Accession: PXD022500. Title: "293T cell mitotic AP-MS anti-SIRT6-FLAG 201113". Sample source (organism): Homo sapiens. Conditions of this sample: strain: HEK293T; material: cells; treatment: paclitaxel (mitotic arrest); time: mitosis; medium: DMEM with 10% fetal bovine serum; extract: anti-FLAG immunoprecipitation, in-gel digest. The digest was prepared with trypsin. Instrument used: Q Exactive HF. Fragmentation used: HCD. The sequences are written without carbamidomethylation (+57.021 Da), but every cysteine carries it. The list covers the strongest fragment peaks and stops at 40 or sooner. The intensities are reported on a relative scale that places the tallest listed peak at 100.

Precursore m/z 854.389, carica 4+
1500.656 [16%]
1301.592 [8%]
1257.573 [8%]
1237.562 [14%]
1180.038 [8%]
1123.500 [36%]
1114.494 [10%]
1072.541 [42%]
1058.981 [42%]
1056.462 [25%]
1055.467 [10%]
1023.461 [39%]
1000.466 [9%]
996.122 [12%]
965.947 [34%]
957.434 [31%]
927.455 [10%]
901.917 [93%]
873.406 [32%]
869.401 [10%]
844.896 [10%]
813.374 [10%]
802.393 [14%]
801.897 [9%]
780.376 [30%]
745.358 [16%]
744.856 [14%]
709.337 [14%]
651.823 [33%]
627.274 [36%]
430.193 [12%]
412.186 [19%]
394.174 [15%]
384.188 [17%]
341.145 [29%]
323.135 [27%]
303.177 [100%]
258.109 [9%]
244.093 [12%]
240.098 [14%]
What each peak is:
ion	m/z
y2	303.177
y11^2	651.823
y12^2	709.337
y13^2	744.856
y14^2	780.376
y15^2	844.896
y16^2	873.406
y17^2	901.917
y18^2	965.947
y19^2	1023.461
y20^2	1058.981
y21^2	1123.500
y22^2	1180.038
y23^2	1237.562
y25^2	1301.592
b2	258.109
b4	430.193
b8	813.374
b11	1056.462
y18-17^2	957.434
y21-18^2	1114.494
b2-18	240.098
b3-18	341.145
b4-18	412.186
internal DQ	244.093
internal PTGQ	384.188
y13^2 isotope	745.358
Suggested sequence: EQTAPTGQGADIEADQGGEAADSQREEAIADQR (firm, 99%)
Modifications: none
Calculated mass: 3413.5203 Da
Share of listed intensity explained: 77%
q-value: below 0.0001
Protein match: Coiled-coil domain-containing protein 8 (CCDC8, Q9H0W5)
Residues: 280-312
Measured neutral mass: 3413.527 Da
Order not fixed by the main ion series: E1-Q2, T3-A4, P5-Q8, G9-A10, S23-D31, Q32-R33